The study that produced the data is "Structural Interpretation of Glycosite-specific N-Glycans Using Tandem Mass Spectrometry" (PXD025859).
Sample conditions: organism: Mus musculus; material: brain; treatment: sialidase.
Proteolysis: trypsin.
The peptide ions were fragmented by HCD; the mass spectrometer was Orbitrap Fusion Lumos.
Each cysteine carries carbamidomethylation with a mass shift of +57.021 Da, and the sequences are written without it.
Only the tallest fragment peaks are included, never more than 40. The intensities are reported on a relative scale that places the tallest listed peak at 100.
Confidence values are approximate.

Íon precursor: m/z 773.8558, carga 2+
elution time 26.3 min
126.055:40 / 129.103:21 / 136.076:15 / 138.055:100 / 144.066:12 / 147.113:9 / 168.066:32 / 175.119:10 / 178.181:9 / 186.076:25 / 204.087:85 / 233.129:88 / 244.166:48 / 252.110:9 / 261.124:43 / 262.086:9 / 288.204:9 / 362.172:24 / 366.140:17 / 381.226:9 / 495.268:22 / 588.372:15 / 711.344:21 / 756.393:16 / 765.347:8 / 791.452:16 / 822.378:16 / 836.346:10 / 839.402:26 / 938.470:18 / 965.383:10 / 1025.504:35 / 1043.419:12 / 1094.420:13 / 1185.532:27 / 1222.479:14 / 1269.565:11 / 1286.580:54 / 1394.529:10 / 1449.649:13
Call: PYTCSVQTDNHPK
Confidence: high, 99%
Mods: only the fixed ones
Molecular formula: C65H99N19O23S
Calculated monoisotopic mass: 1545.6882 Da
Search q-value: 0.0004
Precursor neutral mass: 1545.697 Da
Peak labels:
ion	m/z
y1-H2O+	129.103
imm. Y	136.076
y1+	147.113
a2+	233.129
y2+	244.166
NH internal	252.110
b2+	261.124
TC internal	262.086
b3+	362.172
y3+	381.226
y4+	495.268
y6+	711.344
y7-NH3+	822.378
y7+	839.402
y8+	938.470
y9+	1025.504
y10+	1185.532
y11-NH3+	1269.565
y11+	1286.580
y12+	1449.649